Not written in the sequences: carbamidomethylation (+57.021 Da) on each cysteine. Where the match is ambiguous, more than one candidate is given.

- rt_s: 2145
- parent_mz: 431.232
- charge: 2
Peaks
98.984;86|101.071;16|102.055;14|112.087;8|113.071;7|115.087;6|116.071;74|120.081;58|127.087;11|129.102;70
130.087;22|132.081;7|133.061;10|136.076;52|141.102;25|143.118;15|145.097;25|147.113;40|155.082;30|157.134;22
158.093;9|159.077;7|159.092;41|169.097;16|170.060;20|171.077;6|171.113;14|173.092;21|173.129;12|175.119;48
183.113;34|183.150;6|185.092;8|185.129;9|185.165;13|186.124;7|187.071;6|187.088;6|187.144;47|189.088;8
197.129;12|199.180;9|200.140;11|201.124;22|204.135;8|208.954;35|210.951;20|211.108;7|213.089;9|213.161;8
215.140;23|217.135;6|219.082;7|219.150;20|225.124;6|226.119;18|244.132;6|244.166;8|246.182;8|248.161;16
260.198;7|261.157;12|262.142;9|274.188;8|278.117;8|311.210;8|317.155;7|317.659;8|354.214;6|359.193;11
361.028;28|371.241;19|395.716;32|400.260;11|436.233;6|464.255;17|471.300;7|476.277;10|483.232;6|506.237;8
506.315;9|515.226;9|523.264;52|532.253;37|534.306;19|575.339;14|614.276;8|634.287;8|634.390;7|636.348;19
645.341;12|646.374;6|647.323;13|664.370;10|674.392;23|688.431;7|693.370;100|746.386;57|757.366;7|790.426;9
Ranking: {"APGISFNR": "99%"}
Backbone bonds with an ion: 6 of 7
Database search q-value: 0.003
Neutral mass: 860.449 Da
Stretches of unproven order: F6-N7
Ions assigned:
  112.09 immonium R-NH3
  120.08 immonium F
  141.10 a2
  158.09 y1-NH3
  169.10 b2
  175.12 y1
  226.12 b3
  395.72 y7++
  436.23 y3
  506.24 y4-NH3
  523.26 y4
  636.35 y5
  693.37 y6
  790.43 y7

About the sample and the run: Peptides were produced with trypsin as the protease. These spectra were measured on Orbitrap Fusion Lumos.